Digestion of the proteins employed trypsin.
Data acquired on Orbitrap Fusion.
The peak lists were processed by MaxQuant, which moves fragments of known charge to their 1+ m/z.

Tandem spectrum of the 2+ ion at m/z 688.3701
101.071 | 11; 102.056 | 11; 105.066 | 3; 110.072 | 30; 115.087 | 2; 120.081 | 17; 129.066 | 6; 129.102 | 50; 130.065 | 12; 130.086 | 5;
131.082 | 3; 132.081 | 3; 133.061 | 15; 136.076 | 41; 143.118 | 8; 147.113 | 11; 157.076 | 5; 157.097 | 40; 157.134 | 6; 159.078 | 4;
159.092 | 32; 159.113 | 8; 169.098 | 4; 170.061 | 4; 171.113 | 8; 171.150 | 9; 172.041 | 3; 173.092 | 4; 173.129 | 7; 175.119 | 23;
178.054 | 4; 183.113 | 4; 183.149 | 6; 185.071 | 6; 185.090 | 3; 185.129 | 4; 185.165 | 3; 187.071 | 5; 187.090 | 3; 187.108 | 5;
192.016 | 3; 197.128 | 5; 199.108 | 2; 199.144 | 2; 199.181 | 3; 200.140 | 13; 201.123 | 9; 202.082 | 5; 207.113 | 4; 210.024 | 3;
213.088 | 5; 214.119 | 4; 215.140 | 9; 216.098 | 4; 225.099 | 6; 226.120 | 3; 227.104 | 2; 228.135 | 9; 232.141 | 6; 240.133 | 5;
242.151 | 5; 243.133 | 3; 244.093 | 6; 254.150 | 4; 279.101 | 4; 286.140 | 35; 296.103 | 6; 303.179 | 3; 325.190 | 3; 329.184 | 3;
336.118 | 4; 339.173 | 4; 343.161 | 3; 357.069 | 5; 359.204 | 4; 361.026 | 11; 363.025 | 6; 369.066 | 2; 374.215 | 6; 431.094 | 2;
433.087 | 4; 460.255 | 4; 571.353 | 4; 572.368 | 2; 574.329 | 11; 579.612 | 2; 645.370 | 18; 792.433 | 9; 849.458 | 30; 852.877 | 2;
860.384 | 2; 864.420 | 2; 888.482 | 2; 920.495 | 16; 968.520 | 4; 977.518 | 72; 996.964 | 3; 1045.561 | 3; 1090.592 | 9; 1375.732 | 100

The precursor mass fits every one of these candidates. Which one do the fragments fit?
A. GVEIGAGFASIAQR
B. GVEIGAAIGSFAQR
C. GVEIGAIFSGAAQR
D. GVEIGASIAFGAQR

A.

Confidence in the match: secure
Assignments:
immonium Q 101.071
immonium E 102.056
immonium F 120.081
a2 129.102
b2 157.097
y1 175.119
internal-IGA 242.151
b3 286.140
y2 303.179
y3 374.215
y5 574.329
y6 645.370
y7 792.433
y8 849.458
y9 920.495
y10 977.518
y11 1090.592
precursor 1375.732